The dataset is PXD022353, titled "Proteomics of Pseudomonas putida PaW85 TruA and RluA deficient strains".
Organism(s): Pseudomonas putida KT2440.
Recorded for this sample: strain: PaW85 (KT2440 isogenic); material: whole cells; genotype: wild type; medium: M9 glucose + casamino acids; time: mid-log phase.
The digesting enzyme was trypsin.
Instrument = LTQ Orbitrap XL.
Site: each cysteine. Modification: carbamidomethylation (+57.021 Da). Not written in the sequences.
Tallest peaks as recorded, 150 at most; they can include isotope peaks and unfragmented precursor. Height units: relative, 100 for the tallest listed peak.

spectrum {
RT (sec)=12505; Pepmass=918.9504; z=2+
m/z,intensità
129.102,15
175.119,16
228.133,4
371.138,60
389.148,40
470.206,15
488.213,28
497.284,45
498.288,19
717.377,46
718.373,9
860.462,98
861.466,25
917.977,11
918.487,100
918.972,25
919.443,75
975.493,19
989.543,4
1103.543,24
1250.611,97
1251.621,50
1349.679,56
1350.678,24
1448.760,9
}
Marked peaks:
  175.119 y1
  860.462 y8
  975.493 y9
  1103.543 y10
  1250.611 y11
  1349.679 y12
  1448.760 y13
  389.148 b3
  488.213 b4
  371.138 b3-H2O
  470.206 b4-H2O
  228.133 int(QV)
  861.466 y8 iso1
  1251.621 y11 iso1
  1350.678 y12 iso1
Candidates:
- EMQVVFQDPFGSLSPR | fairly confident
Formula: C82H125N21O25S
Precursor error: -0.7 ppm
Cleavages seen: 7 of 15
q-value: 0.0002
Organism: Pseudomonas putida
Observed mass: 1835.886 Da